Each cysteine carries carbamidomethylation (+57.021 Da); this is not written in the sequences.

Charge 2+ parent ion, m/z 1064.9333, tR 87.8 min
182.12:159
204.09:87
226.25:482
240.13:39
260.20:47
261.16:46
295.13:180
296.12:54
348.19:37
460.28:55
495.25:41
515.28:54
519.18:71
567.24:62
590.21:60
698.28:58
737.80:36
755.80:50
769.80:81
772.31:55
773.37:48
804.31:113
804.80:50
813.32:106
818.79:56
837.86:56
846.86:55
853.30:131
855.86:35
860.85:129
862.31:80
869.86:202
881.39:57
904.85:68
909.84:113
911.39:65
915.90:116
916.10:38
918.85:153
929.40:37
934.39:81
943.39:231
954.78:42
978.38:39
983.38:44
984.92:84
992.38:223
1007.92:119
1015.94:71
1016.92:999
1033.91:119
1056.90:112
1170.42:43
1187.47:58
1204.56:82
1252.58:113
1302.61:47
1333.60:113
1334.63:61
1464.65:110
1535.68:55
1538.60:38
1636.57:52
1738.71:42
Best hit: AES(+79.97)PEAMEEDEEEIAEIK (fairly high)
Modified residues: phosphorylation on S3
Monoisotopic mass: 2127.8443 Da
Precursor error: +3.6 ppm
Intensity explained: 13%
Backbone bonds with an ion: 7 of 17
Precursor neutral mass: 2127.852 Da
Order not fixed by the main ion series: A1-S3, P4-E5, E9-I14, A15-E16, I17-K18
Identified fragments: y2 at 260.20 | y4 at 460.28 | y10 at 1204.56 | y11 at 1333.60 | y12 at 1464.65 | y13 at 1535.68 | y15++ at 881.39 | y16-H3PO4++ at 915.90 | b6-H3PO4 at 567.24 | b7-H3PO4 at 698.28 | p-H3PO4++ at 1015.94

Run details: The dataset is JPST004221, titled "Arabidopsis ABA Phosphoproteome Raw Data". Sample source (organism): Arabidopsis thaliana. Recorded for this sample: strain: Col-0; genotype: wild type; material: root; treatment: abscisic acid (ABA); dose: 50 µM; time: 0 min; extract: phosphopeptide enrichment (HAMMOC). Proteins were proteolysed with trypsin. Acquired on Q Exactive with HCD.